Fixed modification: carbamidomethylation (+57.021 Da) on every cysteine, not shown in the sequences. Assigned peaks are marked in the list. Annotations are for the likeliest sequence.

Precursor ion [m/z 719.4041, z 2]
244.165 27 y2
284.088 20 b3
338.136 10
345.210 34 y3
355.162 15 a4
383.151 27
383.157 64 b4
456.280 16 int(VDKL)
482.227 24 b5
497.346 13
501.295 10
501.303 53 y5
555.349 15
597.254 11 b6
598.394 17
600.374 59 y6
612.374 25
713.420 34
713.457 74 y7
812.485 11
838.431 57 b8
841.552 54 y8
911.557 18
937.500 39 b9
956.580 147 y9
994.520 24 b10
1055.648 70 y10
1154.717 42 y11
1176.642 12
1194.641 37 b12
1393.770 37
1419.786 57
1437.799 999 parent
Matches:
* N(-nh3)GEVVDKLVGVTPK, 0.70
Neutral mass: 1436.794 Da

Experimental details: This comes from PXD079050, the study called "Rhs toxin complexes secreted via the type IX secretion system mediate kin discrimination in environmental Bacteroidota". Material from Chryseobacterium nematophagum was analysed. Sample details: material: culture supernatant (secreted proteins); time: overnight culture; extract: TCA precipitation. Proteins were digested with trypsin. The mass spectrometer was timsTOF HT.